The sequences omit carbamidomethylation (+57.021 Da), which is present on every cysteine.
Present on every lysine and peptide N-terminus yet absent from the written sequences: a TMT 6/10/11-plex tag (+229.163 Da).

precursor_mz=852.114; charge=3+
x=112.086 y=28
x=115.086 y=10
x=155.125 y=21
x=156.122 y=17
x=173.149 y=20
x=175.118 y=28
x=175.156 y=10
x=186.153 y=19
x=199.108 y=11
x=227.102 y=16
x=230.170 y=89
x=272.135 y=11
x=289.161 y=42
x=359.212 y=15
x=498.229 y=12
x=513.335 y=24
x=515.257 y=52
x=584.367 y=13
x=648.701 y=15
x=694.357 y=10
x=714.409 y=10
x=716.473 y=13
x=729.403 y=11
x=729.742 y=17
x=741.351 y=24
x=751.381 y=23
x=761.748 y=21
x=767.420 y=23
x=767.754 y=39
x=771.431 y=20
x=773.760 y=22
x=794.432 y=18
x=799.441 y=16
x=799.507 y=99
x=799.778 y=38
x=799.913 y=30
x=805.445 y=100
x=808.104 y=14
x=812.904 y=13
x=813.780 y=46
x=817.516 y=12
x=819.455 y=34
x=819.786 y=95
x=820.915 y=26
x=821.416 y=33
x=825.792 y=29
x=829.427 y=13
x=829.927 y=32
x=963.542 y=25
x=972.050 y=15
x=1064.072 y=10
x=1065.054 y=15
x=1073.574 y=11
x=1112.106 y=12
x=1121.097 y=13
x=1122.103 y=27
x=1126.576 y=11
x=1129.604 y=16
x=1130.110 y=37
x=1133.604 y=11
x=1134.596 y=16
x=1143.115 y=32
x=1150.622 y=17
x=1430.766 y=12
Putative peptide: EKT(+79.97)PPRPQGQRPEPENR, probability 0.90
Modifications: phosphorylation on T3; Molecular formula: C100[13C]8H179N32[15N]2O35P; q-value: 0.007; Neutral mass: 2553.320 Da; Residues the ladder does not order: P4-R11, P12-E13, P14-E15
Marked peaks: 175.118 = y1+; 289.161 = y2+; 515.257 = y4+; 741.351 = y6+; 829.427 = y14++; 359.212 = b1+; 716.473 = b2+; 272.135 = y2-NH3+; 498.229 = y4-NH3+; 820.915 = y14-NH3++; 799.507 = b3-H3PO4+; 1073.574 = b5-H2O+; 819.455 = parent-H3PO4+++; 112.086 = Imm-R-NH3; 230.170 = tag ion; 819.786 = parent-H3PO4+++ iso1; 821.416 = y14-NH3++ iso1

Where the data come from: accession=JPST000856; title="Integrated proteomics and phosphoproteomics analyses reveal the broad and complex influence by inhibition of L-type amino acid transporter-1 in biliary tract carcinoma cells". The sample is from Homo sapiens. Digested with trypsin. Data acquired on Q Exactive.